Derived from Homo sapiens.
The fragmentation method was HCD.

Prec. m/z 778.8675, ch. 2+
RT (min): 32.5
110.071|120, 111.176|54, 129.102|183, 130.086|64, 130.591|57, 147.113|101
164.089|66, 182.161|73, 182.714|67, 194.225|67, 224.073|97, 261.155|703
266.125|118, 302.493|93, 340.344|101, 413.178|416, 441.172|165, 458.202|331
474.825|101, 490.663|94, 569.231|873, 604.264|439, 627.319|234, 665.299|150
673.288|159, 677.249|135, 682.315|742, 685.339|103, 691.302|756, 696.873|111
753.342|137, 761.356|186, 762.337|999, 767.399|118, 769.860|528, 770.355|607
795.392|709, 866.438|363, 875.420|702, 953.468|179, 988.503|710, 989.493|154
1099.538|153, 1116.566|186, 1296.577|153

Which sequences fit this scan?
  STDHQLLASGGNDNK | 0.99

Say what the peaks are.
147.11 y1 | 261.16 y2 | 604.26 y6 | 691.30 y7 | 762.34 y8 | 875.42 y9 | 988.50 y10 | 1116.57 y11 | 627.32 y12++ | 441.17 b4 | 569.23 b5 | 682.32 b6 | 795.39 b7 | 866.44 b8 | 953.47 b9 | 1296.58 b13 | 129.10 y1-H2O | 130.09 y1-NH3 | 673.29 y7-H2O | 1099.54 y11-NH3 | 413.18 a4 | 767.40 a7 | 769.86 p-H2O++ | 770.36 p-NH3++ | 266.13 internal HQ | 110.07 imm(H)

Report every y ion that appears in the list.
y1, y2, y6, y7, y8, y9, y10, y11 and y12.

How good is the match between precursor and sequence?
From the calculated m/z, 778.8686, an error of -1.4 ppm follows.

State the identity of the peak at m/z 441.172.
m/z 441.172 is labelled b4, which refers to the first 4 residues (STDH), charge 1+.